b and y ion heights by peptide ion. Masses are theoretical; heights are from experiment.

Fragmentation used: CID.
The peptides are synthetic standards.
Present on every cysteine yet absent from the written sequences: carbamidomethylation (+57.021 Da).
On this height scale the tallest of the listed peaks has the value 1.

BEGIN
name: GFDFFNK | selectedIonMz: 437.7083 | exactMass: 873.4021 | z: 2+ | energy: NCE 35
147.113[0.010] = y1
205.097[0.270] = b2
261.156[0.040] = y2
320.124[0.180] = b3
408.224[0.120] = y3
409.198[0.110] = y6++
467.193[0.080] = b4
555.293[0.210] = y4
614.261[0.040] = b5
670.320[1.000] = y5
728.304[0.030] = b6
END

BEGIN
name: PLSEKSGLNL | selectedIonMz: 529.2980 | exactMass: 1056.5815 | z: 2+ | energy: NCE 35
211.144[0.210] = b2
246.145[0.050] = y2
298.176[0.050] = b3
406.729[0.010] = b8++
416.250[0.020] = y4
427.219[0.070] = b4
463.751[0.220] = b9++
480.772[0.020] = y9++
503.282[0.050] = y5
555.314[0.040] = b5
631.377[0.060] = y6
699.367[0.020] = b7
760.420[0.060] = y7
812.451[0.120] = b8
847.452[1.000] = y8
926.494[0.020] = b9
960.536[0.080] = y9
END

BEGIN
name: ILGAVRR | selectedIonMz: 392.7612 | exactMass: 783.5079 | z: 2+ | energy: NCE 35
175.119[0.490] = y1
227.175[0.220] = b2
251.166[0.040] = y4++
279.677[0.350] = y5++
284.197[0.100] = b3
305.705[0.010] = b6++
331.220[0.080] = y2
336.219[0.920] = y6++
355.234[0.050] = b4
430.288[0.130] = y3
454.302[0.020] = b5
501.326[0.060] = y4
558.347[1.000] = y5
610.404[0.440] = b6
671.431[0.140] = y6
END

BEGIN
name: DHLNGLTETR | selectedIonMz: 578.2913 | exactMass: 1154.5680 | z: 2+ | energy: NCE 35
175.119[0.083] = y1
253.093[0.639] = b2
276.167[0.292] = y2
325.666[0.014] = b6++
338.685[0.028] = y6++
366.177[0.431] = b3
405.209[0.083] = y3
440.712[0.028] = b8++
452.248[0.042] = y8++
480.220[0.181] = b4
491.235[0.083] = b9++
506.257[0.264] = y4
520.778[1.000] = y9++
537.242[0.139] = b5
619.341[0.069] = y5
650.326[0.125] = b6
676.362[0.389] = y6
751.373[0.028] = b7
790.405[0.875] = y7
880.416[0.167] = b8
903.489[0.736] = y8
981.464[0.069] = b9
END

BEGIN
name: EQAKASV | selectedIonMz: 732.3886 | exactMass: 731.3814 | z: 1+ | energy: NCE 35
258.108[0.075] = b2
329.146[0.149] = b3
404.250[0.343] = y4
457.241[0.358] = b4
475.287[0.463] = y5
528.278[1.000] = b5
603.346[0.134] = y6
615.310[0.776] = b6
END

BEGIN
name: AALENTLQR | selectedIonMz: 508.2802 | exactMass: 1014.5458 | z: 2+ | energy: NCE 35
175.119[0.070] = y1
256.166[0.110] = b3
303.178[0.160] = y2
316.180[0.010] = y5++
380.701[0.020] = y6++
385.208[0.170] = b4
416.262[0.140] = y3
437.243[1.000] = y7++
472.762[0.090] = y8++
499.251[0.220] = b5
517.309[0.130] = y4
600.299[0.080] = b6
631.352[0.550] = y5
713.383[0.070] = b7
760.395[0.390] = y6
841.441[0.110] = b8
873.479[0.150] = y7
END

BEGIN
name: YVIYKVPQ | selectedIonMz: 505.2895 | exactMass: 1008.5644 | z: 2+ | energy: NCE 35
236.150[0.050] = y4++
244.129[0.130] = y2
263.139[0.510] = b2
343.198[0.020] = y3
374.224[0.120] = y6++
376.223[0.130] = b3
423.758[0.020] = y7++
432.255[0.030] = b7++
471.293[0.090] = y4
539.286[0.040] = b4
634.356[0.350] = y5
667.381[0.030] = b5
747.440[1.000] = y6
766.450[0.150] = b6
846.508[0.010] = y7
END